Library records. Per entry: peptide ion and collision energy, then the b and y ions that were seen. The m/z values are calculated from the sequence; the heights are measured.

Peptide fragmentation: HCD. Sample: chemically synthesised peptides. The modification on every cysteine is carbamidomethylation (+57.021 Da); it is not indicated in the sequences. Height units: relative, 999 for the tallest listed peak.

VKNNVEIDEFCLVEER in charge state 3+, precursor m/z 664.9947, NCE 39
175.119=999 y1
532.273=613 y4
645.357=612 y5
805.387=568 y6
304.162=509 y2
433.204=377 y3
1041.521=133 b9
912.479=128 b8
952.456=115 y7
684.367=111 b6
555.325=81 b5
1196.525=80 y9
1081.498=77 y8
342.214=68 b3
228.171=68 b2
521.264=54 b9(2+)

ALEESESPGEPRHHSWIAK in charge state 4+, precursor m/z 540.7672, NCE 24
707.871=999 y12(2+)
185.128=732 b2
751.387=647 y13(2+)
659.313=595 y17(3+)
859.424=510 y15(2+)
472.249=402 y12(3+)
501.260=370 y13(3+)
573.285=332 y15(3+)
566.312=320 y9(2+)
616.299=271 y16(3+)
314.171=148 b3
815.908=135 y14(2+)
648.306=110 b17(3+)
544.274=65 y14(3+)
147.113=55 y1
443.214=53 b4
530.246=52 b5
377.877=36 y9(3+)
218.150=29 y2

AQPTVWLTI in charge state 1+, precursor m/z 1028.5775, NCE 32
200.103=999 b2
683.351=393 b6
497.272=334 b5
233.150=252 y2
796.435=240 b7
398.203=205 b4
829.482=117 y7
532.313=79 y4
297.156=68 b3
346.234=35 y3
897.483=29 b8

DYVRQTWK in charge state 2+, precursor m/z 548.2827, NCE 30
490.769=999 y7(2+)
763.373=893 b6
147.113=758 y1
949.453=710 b7
333.192=362 y2
279.098=334 b2
817.468=315 y6
718.399=240 y5
534.267=170 b4
662.326=155 b5
409.238=121 y6(2+)
382.190=59 b6(2+)
434.240=59 y3
562.298=47 y4
331.666=22 b5(2+)
378.166=19 b3
475.230=18 b7(2+)
359.703=14 y5(2+)

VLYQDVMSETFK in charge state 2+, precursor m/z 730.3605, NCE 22
624.284=999 y10(2+)
1247.561=636 y10
956.439=480 y8
213.160=476 b2
1084.498=390 y9
742.344=251 y6
611.304=205 y5
841.412=201 y7
680.826=110 y11(2+)
619.309=97 b5
376.223=96 b3
718.377=74 b6
849.417=45 b7
395.229=38 y3
147.113=38 y1
504.282=35 b4
524.271=30 y4
542.753=30 y9(2+)
1360.645=28 y11

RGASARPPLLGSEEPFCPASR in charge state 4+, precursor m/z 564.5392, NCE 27
711.378=999 b14(2+)
430.241=361 y4
646.857=310 b13(2+)
590.271=249 y5
833.439=247 b16(2+)
417.700=233 y7(2+)
834.393=110 y7
737.340=82 y6
582.336=62 b12(2+)
295.639=62 y5(2+)
510.309=49 b10(2+)
453.767=45 b9(2+)
538.820=40 b11(2+)
175.119=34 y1
215.624=32 y4(2+)
913.454=31 b17(2+)
262.151=23 y2
506.939=21 b15(3+)
759.905=17 b15(2+)
333.188=15 y3
555.962=14 b16(3+)
474.588=10 b14(3+)
793.443=9 b8
369.174=8 y6(2+)

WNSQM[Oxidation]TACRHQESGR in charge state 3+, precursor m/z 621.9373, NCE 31
782.341=999 y13(2+)
839.363=676 y14(2+)
601.278=449 y10(2+)
674.796=305 y11(2+)
738.825=215 y12(2+)
550.754=192 y9(2+)
301.130=177 b2
845.346=144 b14(2+)
175.119=136 y1
515.236=98 y8(2+)
516.220=97 b4
576.274=91 y5
319.172=74 y3
448.215=72 y4
435.220=70 y7(2+)
388.162=69 b3

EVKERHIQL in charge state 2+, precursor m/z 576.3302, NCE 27
510.783=999 b8(2+)
462.275=566 y7(2+)
892.500=527 b7
923.542=358 y7
795.447=328 y6
511.809=259 y8(2+)
260.160=225 y2
779.416=161 b6
446.754=149 b7(2+)
666.405=132 y5
229.118=123 b2

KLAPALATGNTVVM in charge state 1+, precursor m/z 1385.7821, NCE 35
665.434=999 b7
594.397=978 b6
1137.663=682 b12
766.482=620 b8
1236.731=475 b13
1038.594=429 b11
937.547=406 b10
481.313=391 b5
313.223=331 b3
823.504=224 b9
1073.566=214 y11
410.276=89 b4
1144.603=88 y12
905.476=54 y9

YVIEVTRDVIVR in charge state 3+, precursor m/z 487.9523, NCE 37
600.359=999 y10(2+)
543.817=272 y9(2+)
649.893=256 y11(2+)
175.119=238 y1
479.296=190 y8(2+)
601.367=170 y5
486.340=129 y4
263.139=88 b2
387.271=26 y3
274.187=25 y2
429.761=23 y7(2+)
379.238=9 y6(2+)

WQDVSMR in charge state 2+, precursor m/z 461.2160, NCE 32
607.287=999 y5
735.345=496 y6
492.260=465 y4
393.191=213 y3
175.119=161 y1
315.145=64 b2
306.159=52 y2

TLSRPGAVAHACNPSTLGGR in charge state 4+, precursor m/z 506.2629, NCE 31
668.333=999 b13(2+)
503.294=766 y5
289.162=609 y3
402.246=455 y4
603.304=430 y18(3+)
611.311=186 b12(2+)
597.637=163 b18(3+)
215.139=146 b2
590.326=128 y6
344.193=113 y7(2+)
495.778=94 b10(2+)
687.378=90 y7
531.296=87 b11(2+)
640.999=81 y19(3+)
853.489=76 b9
175.119=74 y1
445.891=58 b13(3+)
201.627=50 y4(2+)
232.140=36 y2
782.452=35 b8
670.330=32 y13(2+)
683.383=32 b7
760.375=32 b15(2+)
961.452=29 y9
801.421=27 y8
990.548=24 b10
1032.489=21 y10
810.899=20 b16(2+)
458.272=19 b4
391.730=19 b8(2+)
252.150=18 y5(2+)
478.242=18 b14(3+)
782.886=16 y16(2+)
716.859=14 b14(2+)
401.214=14 y8(2+)
585.278=13 y11(2+)
1061.585=11 b11
342.195=11 b7(2+)
574.294=10 y17(3+)
427.248=9 b9(2+)
407.877=7 b12(3+)
229.640=6 b4(2+)

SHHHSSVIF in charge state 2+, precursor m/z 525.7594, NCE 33
166.086=999 y1
386.678=946 b7(2+)
337.144=703 b6(2+)
772.349=625 b7
673.280=282 b6
279.170=280 y2
362.157=254 b3
499.216=243 b4
225.098=200 b2
586.248=153 b5
885.433=146 b8
293.628=99 b5(2+)

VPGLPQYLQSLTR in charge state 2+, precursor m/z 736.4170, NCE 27
1105.600=999 y9
686.883=635 y12(2+)
553.304=424 y9(2+)
367.234=370 b4
254.150=148 b3
1275.706=98 y11
880.489=78 y7
717.425=58 y6
197.128=46 b2
604.341=46 y5
1008.547=39 y8
609.846=38 y10(2+)
476.283=33 y4
592.345=17 b6
276.167=16 y2
175.119=15 y1
755.409=15 b7
1218.684=15 y10
1372.758=14 y12
868.493=11 b8
996.551=7 b9
464.287=7 b5
389.251=6 y3
638.356=4 y11(2+)
1196.667=3 b11
1083.583=3 b10